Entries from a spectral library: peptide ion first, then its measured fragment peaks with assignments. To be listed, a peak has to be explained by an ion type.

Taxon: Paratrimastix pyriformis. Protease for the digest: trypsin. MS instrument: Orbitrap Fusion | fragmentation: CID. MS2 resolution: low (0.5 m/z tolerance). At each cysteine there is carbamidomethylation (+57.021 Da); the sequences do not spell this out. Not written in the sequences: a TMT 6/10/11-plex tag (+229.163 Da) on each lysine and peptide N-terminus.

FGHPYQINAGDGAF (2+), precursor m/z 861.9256
377.2 3 b1
416.2 3 b2-18
434.3 3 b2
466.3 4 y5
536.9 14 b7^2 or y6
543.2 8 a3
571.3 46 b3
593.8 17 b8^2
629.3 34 b9^2
633.2 2 y7-18
651.2 9 y7
657.7 11 b10^2
715.3 78 b11^2
743.9 60 b12^2
764.3 5 y8
770.5 10 b13-18^2
779.4 100 b13^2
831.4 18 b5
832.4 2 b5 13C
853.1 30 precursor-18^2
892.3 3 y9
959.4 17 b6
1072.7 36 b7
1152.6 22 y11
1153.7 4 y11 13C
1186.8 16 b8
1257.7 11 b9
1314.8 2 b10
Probability correct: 99%

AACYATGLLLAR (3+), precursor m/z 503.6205
175.1 3 y1
246.2 10 y2
359.3 12 y3
360.2 3 y3 13C
383.7 9 b5^2
434.3 12 b6^2
453.9 11 b7-18^2
472.3 9 y4
473.4 4 y4 13C
497.8 100 precursor-18^3
519.4 12 b8^2
532.3 3 b3
575.8 11 b9^2
585.3 5 y5
632.4 16 b10^2
743.4 8 y7
Probability correct: 99%